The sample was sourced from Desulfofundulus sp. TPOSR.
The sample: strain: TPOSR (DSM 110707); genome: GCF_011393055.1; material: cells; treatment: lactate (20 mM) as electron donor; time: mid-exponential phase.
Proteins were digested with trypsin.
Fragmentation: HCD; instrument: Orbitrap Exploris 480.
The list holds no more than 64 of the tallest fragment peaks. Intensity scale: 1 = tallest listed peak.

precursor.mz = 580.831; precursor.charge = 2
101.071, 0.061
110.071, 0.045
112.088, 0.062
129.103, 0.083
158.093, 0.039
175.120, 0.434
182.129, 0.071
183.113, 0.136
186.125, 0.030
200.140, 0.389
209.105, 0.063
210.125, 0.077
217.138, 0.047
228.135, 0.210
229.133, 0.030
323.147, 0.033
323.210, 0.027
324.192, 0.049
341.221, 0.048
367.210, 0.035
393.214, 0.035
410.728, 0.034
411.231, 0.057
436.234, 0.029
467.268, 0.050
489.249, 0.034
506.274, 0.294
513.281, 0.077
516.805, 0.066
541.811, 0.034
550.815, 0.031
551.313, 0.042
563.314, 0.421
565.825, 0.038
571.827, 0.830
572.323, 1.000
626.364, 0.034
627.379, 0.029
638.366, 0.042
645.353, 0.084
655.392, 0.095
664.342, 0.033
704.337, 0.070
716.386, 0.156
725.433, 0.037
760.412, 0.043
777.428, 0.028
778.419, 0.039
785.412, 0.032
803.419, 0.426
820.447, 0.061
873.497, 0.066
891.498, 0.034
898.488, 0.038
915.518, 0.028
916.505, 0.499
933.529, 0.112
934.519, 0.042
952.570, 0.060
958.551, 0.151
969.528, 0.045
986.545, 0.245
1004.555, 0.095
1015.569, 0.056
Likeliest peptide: QVLSARPYAR 99%
Bonds covered: 7 of 9 | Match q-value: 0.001 | Residues the ladder does not order: A5-R6, P7-Y8
Interpreted peaks: 101.07 -> a1, 112.09 -> imm(R-17), 158.09 -> y1-17, 175.12 -> y1, 200.14 -> a2, 210.13 -> b2-18, 228.14 -> b2, 229.13 -> y2-17, 323.21 -> b3-18, 324.19 -> b3-17, 341.22 -> b3, 367.21 -> y6^2, 410.73 -> y7^2, 411.23 -> b4-17, 467.27 -> y8^2, 489.25 -> y4-17, 506.27 -> y4, 516.81 -> y9^2, 571.83 -> prec-18^2, 572.32 -> prec-17^2, 638.37 -> b6-17, 645.35 -> y5-17, 655.39 -> b6, 716.39 -> y6-17, 803.42 -> y7-17, 820.45 -> y7, 898.49 -> b8-17, 915.52 -> b8, 916.51 -> y8-17, 933.53 -> y8, 958.55 -> a9, 969.53 -> b9-17, 986.55 -> b9, 1015.57 -> y9-17